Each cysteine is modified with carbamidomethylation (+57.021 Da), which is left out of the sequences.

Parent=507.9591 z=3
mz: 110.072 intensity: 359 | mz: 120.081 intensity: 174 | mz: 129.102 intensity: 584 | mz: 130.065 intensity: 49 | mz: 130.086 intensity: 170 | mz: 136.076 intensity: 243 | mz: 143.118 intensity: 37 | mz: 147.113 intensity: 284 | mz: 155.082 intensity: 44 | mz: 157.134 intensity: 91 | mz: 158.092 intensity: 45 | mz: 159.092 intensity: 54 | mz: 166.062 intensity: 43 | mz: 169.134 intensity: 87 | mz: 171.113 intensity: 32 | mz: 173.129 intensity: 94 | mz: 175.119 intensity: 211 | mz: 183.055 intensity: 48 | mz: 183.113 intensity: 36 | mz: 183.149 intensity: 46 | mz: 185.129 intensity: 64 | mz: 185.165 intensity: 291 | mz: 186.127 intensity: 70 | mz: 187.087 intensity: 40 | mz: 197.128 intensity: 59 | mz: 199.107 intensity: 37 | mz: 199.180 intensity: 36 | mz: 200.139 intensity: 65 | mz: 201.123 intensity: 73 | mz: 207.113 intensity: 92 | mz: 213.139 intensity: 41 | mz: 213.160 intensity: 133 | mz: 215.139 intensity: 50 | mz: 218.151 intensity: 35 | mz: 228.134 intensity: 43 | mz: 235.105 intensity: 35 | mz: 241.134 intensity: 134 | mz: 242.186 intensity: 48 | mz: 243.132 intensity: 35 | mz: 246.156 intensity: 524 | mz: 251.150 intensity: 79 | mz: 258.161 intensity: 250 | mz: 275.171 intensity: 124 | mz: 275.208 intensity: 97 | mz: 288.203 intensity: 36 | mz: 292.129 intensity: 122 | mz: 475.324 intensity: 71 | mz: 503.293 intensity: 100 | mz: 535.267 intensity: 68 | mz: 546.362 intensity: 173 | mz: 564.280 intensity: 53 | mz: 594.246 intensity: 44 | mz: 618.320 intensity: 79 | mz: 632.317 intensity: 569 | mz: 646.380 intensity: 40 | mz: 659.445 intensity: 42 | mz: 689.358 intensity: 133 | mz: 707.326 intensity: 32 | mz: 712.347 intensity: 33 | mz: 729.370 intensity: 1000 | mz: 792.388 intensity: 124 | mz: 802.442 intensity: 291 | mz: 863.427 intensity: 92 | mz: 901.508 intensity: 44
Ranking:
1. PVHTELDALASLKK (confidence 0.99)
Theoretical neutral mass: 1520.8562 Da; Mass error: -0.5 ppm; Matched intensity: 26%; Backbone bonds with an ion: 8 of 13; Measured neutral mass: 1520.855 Da; Order not shown by the fragments: P1-V2, H3-E5, L6-D7, S11-L12
Assignments: 147.113 is y1 | 275.208 is y2 | 475.324 is y4 | 546.362 is y5 | 659.445 is y6 | 197.128 is b2 | 564.280 is b5 | 792.388 is b7 | 863.427 is b8 | 129.102 is y1-H2O | 130.086 is y1-NH3 | 169.134 is a2 | 110.072 is imm. H

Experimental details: Species in the dataset: Spodoptera frugiperda and Trichoplusia ni. The sample: strain: Sf21; material: cells; extract: tryptic peptides, high pH reversed-phase prefractionated; method: MaxQuant Andromeda peak list, HCD FTMS. The protein sample was treated with trypsin for digestion. Multiply charged fragments may be listed at their singly charged m/z, since the data were charge-deconvoluted.